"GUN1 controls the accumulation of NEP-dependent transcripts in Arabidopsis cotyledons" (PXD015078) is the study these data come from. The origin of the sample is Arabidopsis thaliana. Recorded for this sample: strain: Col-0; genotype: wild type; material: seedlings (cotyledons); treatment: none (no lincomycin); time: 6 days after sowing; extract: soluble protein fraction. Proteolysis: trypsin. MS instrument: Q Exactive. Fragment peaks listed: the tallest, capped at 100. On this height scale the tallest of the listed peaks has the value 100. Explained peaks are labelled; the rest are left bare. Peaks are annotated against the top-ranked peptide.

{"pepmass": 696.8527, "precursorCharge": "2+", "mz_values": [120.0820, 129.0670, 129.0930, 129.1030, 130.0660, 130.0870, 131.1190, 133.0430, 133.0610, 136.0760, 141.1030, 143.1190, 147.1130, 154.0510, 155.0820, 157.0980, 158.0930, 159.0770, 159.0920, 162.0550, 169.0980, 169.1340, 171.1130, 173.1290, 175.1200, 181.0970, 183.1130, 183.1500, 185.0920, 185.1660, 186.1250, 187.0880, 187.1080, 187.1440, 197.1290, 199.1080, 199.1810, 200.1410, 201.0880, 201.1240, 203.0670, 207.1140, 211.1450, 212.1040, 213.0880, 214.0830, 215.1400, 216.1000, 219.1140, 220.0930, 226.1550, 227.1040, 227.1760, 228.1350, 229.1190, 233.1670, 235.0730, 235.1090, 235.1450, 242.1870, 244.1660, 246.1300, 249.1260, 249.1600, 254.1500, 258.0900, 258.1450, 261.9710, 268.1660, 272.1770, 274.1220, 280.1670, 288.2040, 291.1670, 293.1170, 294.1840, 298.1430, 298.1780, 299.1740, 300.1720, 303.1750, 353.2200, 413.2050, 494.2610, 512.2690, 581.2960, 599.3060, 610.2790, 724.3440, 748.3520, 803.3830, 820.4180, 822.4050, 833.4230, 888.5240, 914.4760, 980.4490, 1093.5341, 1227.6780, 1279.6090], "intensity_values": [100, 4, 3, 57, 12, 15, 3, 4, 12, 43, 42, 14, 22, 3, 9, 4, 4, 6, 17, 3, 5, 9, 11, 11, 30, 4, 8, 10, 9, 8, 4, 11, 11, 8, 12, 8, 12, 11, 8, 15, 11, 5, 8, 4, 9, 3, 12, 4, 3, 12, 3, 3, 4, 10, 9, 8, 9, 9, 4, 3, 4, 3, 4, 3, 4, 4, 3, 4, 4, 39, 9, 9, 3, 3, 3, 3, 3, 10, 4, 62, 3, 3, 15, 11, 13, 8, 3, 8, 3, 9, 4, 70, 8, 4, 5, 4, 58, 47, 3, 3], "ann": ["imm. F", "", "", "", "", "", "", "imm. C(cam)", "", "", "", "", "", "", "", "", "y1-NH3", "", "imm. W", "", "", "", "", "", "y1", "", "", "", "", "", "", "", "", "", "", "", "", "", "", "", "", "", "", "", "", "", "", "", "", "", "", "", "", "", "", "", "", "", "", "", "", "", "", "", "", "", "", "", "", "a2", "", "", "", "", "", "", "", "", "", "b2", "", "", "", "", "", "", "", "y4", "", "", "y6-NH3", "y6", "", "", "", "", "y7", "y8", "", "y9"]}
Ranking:
* IWIC[Carbamidomethyl]PIC[Carbamidomethyl]FQR, 0.99
Share of listed intensity explained: 38%; Cleavages seen: 6 of 9; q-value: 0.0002; Measured neutral mass: 1391.691 Da; Order taken from the database: P5-I6, C7-Q9